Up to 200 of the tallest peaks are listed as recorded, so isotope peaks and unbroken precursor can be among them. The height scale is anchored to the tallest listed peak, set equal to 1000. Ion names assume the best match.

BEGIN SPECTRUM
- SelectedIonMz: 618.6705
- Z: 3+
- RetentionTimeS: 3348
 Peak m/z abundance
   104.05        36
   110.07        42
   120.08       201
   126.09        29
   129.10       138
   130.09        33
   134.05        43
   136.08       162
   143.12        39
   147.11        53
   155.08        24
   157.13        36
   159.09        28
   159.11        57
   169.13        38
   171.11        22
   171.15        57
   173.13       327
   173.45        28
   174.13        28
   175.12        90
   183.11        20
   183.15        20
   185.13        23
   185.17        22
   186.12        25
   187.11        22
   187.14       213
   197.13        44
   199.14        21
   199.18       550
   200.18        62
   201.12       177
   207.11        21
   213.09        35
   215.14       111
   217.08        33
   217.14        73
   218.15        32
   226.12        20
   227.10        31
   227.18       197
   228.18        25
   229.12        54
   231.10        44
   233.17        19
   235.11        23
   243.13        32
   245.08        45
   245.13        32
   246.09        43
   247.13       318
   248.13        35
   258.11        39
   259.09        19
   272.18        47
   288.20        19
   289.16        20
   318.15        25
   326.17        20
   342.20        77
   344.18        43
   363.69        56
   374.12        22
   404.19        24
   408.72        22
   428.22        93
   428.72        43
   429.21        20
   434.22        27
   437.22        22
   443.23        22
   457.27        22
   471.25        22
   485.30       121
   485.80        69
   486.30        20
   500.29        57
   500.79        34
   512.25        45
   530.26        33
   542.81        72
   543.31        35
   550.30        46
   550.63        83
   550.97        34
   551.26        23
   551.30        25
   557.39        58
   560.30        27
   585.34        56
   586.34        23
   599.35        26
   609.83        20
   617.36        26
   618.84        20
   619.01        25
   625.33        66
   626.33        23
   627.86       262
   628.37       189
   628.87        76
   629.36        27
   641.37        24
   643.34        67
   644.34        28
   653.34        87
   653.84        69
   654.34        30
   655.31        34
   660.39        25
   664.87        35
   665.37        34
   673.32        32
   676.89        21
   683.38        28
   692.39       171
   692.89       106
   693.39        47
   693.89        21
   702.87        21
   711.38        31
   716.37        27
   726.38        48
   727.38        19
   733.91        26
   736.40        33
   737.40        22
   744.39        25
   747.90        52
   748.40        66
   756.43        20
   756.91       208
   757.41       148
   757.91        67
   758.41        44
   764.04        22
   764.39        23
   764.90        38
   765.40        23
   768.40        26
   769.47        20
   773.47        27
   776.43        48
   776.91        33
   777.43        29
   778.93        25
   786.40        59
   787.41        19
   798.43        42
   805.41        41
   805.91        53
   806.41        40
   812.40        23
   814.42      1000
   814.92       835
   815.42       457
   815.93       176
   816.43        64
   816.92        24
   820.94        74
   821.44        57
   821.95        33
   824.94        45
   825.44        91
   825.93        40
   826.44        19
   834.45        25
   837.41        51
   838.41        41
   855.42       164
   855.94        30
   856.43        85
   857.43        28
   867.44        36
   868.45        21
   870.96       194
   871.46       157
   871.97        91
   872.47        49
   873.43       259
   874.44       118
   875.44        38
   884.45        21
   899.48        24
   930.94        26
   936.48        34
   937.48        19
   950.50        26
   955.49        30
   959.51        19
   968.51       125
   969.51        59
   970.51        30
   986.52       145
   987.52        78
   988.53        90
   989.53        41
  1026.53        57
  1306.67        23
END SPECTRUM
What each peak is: 175.12 (y1) | 199.18 (a2) | 200.18 (a2 isotope) | 227.18 (b2) | 228.18 (b2 isotope) | 326.17 (internal PDI) | 342.20 (b3) | 374.12 (internal DEE) | 471.25 (b4) | 485.30 (y8 2+) | 485.80 (y8 2+ isotope) | 486.30 (y8 2+ 2nd isotope) | 542.81 (y9 2+) | 543.31 (y9 2+ isotope) | 557.39 (y4) | 599.35 (y10 2+) | 627.86 (y11 2+) | 628.37 (y11 2+ isotope) | 628.87 (y11 2+ 2nd isotope) | 683.38 (y12-H2O 2+) | 692.39 (y12 2+) | 692.89 (y12 2+ isotope) | 693.39 (y12 2+ 2nd isotope) | 693.89 (y12 2+ 3rd isotope) | 747.90 (y13-H2O 2+) | 748.40 (y13-H2O 2+ isotope) | 756.91 (y13 2+) | 757.41 (y13 2+ isotope) | 757.91 (y13 2+ 2nd isotope) | 758.41 (y13 2+ 3rd isotope) | 769.47 (y6) | 805.41 (y14-H2O 2+) | 805.91 (y14-NH3 2+) | 806.41 (y14-NH3 2+ isotope) | 814.42 (y14 2+) | 814.92 (y14 2+ isotope) | 815.42 (y14 2+ 2nd isotope) | 815.93 (y14 2+ 3rd isotope) | 870.96 (y15 2+) | 871.46 (y15 2+ isotope) | 871.97 (y15 2+ 2nd isotope) | 872.47 (y15 2+ 3rd isotope)
Leading candidate: LLDEEGIDVTPDIIRR
Match confidence: 0.99
Modified residues: none | Calculated monoisotopic mass: 1852.9894 Da | Explained intensity: 44% | Bonds covered: 11 of 15 | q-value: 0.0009 | Measured neutral mass: 1852.990 Da | Stretches of unproven order: V9-T10, P11-D12, I13-R15

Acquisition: Proteomic stable isotope probing was used to identify active members of mouse cecal microbiota that assimilate carbon from glucose. Cecal microbiota were incubated anaerobically in deoxygenated M9 medium with 100% U-13C glucose, and proteins were analysed by metaproteomics to measure 13C incorporation. Recorded for this sample: organism: mouse cecal microbiota; treatment: 100% U-13C glucose labelling; medium: deoxygenated M9 medium with 0.3 g/L sodium thioglycolate; setting: anaerobic incubation. Digestion protease: trypsin. Instrument = Orbitrap Fusion Lumos; fragmentation = HCD.